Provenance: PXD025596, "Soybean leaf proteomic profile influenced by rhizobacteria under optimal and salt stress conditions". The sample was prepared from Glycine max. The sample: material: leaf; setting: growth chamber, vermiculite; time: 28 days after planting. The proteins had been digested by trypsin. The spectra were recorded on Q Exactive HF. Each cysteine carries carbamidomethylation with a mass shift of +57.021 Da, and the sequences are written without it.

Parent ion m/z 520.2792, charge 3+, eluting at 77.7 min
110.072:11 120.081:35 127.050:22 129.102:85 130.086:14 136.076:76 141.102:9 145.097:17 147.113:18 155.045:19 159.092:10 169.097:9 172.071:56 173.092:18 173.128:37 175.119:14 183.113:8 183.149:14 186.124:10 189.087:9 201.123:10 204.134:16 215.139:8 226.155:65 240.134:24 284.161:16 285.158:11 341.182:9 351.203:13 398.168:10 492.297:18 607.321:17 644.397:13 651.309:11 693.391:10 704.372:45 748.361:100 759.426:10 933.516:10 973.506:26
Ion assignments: imm F = 120.081, y1-18 = 129.102, y1-17 = 130.086, y1 = 147.113, b2-17 = 155.045, b2 = 172.071, y2-18 = 186.124, y2 = 204.134, b3 = 285.158, y3 = 351.203, int(PGGGE) = 398.168, y7 = 651.309, y8 = 748.361, y10 = 973.506
Candidates:
1. GNLTSLPKPGGGEFGK	99%
Mods: none
Precursor mass error: +0.4 ppm
Matched intensity: 45%
Cleavages seen: 8 of 15
Measured neutral mass: 1557.816 Da
Order not shown by the fragments: G1-N2, T4-L6, P7-K8, G10-E13